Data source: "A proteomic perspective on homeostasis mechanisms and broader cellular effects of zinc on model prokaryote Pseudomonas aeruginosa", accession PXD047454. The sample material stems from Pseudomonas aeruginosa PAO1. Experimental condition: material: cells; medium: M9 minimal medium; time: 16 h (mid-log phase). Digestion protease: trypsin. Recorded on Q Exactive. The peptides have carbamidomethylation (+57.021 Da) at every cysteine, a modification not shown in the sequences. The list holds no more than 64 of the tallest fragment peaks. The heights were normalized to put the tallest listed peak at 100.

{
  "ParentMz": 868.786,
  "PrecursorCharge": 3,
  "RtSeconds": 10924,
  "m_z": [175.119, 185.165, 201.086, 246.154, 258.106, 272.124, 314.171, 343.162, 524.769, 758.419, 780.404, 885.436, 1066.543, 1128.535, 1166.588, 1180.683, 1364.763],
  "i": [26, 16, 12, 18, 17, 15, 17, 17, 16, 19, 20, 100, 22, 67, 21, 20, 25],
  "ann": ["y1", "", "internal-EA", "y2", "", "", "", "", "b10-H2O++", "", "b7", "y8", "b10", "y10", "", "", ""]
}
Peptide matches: {"MHLVEGLASQLALLDQPDEANIAR": "very likely, 90%"}
Calculated mass: 2603.3377 Da
Cleavages seen: 6 of 23
From protein: Methyl-accepting chemotaxis protein PctC (pctC, Q9HW93)
Location: 65-88
Neutral mass: 2603.336 Da
Residues the ladder does not order: M1-L7, A8-Q10, L11-L14, D15-Q16, P17-I22